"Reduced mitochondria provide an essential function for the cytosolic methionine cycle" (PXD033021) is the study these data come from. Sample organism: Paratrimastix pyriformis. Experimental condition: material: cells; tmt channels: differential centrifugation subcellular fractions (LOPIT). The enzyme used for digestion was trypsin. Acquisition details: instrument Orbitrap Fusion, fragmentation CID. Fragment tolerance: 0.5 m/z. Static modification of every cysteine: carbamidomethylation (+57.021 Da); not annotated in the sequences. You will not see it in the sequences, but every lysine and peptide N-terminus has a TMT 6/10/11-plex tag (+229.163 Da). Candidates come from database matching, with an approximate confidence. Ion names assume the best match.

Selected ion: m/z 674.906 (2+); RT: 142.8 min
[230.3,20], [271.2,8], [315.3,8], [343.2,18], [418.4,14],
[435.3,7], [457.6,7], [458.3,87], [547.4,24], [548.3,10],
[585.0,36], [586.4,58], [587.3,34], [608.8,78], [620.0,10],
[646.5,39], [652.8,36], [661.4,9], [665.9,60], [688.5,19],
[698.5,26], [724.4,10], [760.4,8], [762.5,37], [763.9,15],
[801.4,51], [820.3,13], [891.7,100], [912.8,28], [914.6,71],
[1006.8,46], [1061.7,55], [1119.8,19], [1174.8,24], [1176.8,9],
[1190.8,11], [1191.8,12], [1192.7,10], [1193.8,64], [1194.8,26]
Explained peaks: 435.3 -> y3, 548.3 -> y4, 661.4 -> y5, 762.5 -> y6, 891.7 -> y7, 1006.8 -> y8, 343.2 -> b1, 458.3 -> b2, 688.5 -> b4, 801.4 -> b5, 914.6 -> b6, 1061.7 -> b7, 1174.8 -> b8, 271.2 -> y2-NH3, 418.4 -> y3-NH3, 315.3 -> a1, 665.9 -> p-H2O++
Top candidate: LDETLLFLR
Reliability: confident, 99%
Chemical formula: C60[13C]4H106N13[15N]O17 | Monoisotopic mass: 1347.7965 Da | Intensity explained: 51% | Backbone bonds with an ion: 8 of 8 | Source protein: DNA-directed RNA polymerase III subunit RPC3 (PAPYR_3445, A0ABQ8URR7) | Residues: 555-563 | Protein's organism: Paratrimastix pyriformis | Precursor neutral mass: 1347.797 Da | Residues the ladder does not order: none